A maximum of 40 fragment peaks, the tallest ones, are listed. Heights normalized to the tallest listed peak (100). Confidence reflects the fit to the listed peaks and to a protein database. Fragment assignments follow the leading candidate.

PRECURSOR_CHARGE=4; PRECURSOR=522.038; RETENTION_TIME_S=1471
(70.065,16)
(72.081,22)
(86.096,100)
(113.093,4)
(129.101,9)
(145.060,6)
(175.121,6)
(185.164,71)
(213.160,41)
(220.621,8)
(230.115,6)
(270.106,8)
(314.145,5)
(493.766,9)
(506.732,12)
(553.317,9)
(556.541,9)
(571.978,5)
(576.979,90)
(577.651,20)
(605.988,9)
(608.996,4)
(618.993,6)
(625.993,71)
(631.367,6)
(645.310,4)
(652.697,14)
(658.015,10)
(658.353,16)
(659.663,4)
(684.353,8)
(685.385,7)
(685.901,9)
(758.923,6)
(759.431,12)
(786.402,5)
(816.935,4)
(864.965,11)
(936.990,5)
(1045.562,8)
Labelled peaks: y1 (175.121), y3(2+) (220.621), y4 (553.317), y5 (684.353), y8 (1045.562), y11(2+) (685.385), y12(2+) (758.923), y14(2+) (864.965), y14(3+) (576.979), y15(3+) (605.988), y16(2+) (936.990), y17(3+) (658.015), y17(4+) (493.766), b2 (213.160), a2 (185.164), internal GS (145.060), imm(P) (70.065), imm(V) (72.081), imm(L/I) (86.096), y17(3+) 13C (658.353)
Likeliest peptide: IVGSPDFPVKVYVMLHQR
ID confidence: 99%
Competing matches: none in contention
Formula: C97H153N25O24S | Theoretical neutral mass: 2084.1241 Da | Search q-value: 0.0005 | Species: Equus caballus | Neutral mass: 2084.123 Da | Order not fixed by the main ion series: P5-D6, P8-K10, V11-V13, H16-Q17

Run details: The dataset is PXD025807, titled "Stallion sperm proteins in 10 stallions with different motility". Species sampled: Equus caballus. Conditions of this sample: material: spermatozoa; method: reversed-phase UHPLC, positive ESI, Q-TOF, auto MS/MS, label-free. The protease here was trypsin. For these spectra the fragmentation method was CID.